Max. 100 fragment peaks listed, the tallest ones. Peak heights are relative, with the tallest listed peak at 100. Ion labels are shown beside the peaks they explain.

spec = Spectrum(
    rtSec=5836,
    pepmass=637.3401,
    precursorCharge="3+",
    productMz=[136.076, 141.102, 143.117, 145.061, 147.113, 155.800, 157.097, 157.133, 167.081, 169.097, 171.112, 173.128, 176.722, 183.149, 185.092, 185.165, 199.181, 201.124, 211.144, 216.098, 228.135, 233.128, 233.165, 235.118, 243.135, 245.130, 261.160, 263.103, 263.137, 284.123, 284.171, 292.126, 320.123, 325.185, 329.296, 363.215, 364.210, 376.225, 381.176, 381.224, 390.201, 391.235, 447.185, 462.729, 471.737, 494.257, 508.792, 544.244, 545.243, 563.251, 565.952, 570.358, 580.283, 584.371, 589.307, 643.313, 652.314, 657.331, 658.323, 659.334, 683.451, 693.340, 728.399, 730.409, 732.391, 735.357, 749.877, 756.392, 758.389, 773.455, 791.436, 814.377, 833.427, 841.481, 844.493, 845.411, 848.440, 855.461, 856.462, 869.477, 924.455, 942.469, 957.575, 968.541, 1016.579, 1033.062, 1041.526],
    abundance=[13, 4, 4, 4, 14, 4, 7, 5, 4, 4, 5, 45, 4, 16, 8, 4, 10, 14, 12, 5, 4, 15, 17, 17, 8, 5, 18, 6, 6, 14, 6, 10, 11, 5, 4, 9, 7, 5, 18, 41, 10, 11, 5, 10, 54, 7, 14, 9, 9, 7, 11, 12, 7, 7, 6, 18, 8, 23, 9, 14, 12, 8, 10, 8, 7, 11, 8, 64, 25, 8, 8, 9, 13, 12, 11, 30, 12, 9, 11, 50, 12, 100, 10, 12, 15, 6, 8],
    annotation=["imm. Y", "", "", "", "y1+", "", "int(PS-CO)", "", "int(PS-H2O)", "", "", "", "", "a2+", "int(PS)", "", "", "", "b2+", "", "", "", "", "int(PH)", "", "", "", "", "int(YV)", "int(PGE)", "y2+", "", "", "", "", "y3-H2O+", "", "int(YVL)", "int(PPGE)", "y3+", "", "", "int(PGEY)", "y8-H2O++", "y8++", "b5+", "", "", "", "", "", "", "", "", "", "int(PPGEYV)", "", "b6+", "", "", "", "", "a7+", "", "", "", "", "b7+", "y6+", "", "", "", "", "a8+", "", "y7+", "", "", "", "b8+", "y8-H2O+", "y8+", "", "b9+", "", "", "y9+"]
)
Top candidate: LPPGEYVLVPSTFEPHK - confident
Modified residues: none
Molecular formula: C91H136N20O25
Error: -0.0 ppm
Backbone bonds with an ion: 11 of 16
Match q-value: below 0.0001
Order not shown by the fragments: L1-P2, P3-E5, T12-E14

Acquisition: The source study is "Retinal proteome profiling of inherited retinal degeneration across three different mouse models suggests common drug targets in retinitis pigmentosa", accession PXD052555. Sample organism: Mus musculus. Retinal proteomes of inherited retinal degeneration mouse models were compared with age- and sex-matched wild-type mice to find shared disease pathways and possible drug targets in retinitis pigmentosa. This set holds the rd10 cohort reared in darkness to postnatal day 28, then moved to cyclic light and sampled at postnatal day 38, with 6 rd10 and 6 wild-type retinas analysed by data-dependent acquisition. Recorded for this sample: material: retina; genotype: Pde6b rd10 homozygous; health: retinitis pigmentosa model; time: postnatal day 38; setting: dark rearing to postnatal day 28, then cyclic light rearing for 9 days; sex: male. The peptides result from digestion with trypsin. For these measurements the instrument was Q Exactive and fragmentation was done by HCD.